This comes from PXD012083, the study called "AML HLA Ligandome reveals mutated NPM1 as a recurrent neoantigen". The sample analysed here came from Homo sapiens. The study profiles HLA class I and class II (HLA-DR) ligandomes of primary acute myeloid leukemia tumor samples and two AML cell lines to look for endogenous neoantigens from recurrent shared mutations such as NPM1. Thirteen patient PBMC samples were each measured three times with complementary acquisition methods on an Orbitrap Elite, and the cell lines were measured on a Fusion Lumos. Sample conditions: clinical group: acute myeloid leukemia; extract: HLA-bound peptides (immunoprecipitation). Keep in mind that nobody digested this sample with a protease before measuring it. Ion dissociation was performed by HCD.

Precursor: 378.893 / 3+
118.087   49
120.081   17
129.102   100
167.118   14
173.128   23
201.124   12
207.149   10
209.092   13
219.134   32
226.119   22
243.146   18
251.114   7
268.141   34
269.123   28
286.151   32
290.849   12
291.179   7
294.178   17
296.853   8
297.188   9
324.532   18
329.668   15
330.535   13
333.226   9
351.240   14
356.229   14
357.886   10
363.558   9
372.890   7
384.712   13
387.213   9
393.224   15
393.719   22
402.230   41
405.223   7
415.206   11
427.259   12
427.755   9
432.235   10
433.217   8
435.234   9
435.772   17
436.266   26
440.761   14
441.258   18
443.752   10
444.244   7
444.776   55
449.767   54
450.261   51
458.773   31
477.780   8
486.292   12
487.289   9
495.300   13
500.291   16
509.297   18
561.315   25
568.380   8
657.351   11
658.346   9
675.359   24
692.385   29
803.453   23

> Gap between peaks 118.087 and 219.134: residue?
The separation is 101.047, consistent with threonine (T) at residue mass 101.048.

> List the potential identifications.
* ERFKNKITV | almost certain

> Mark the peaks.
m/z 118.087: y1
m/z 120.081: immonium F
m/z 201.124: y2-H2O
m/z 219.134: y2
m/z 243.146: KN internal
m/z 268.141: b2-H2O
m/z 269.123: b2-NH3
m/z 286.151: b2
m/z 329.668: b5-NH3²⁺
m/z 356.229: NKI internal
m/z 372.890: parent-H2O³⁺
m/z 393.224: b6-H2O²⁺
m/z 393.719: b6-NH3²⁺
m/z 402.230: b6²⁺
m/z 405.223: a3
m/z 415.206: b3-H2O
m/z 433.217: b3
m/z 449.767: b7-H2O²⁺
m/z 450.261: b7-NH3²⁺
m/z 458.773: b7²⁺
m/z 500.291: b8-H2O²⁺
m/z 509.297: b8²⁺
m/z 561.315: b4
m/z 657.351: b5-H2O
m/z 675.359: b5
m/z 803.453: b6

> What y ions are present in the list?
y1 and y2.

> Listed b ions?
b2, b3, b4, b5, b6, b7 and b8.

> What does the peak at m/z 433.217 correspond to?
Assignment for m/z 433.217: b3, i.e. the first 3 residues (ERF), charge 1+.

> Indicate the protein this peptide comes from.
Ribosomal protein eL22-like (RPL22L1, Q6P5R6), residues 58 to 66.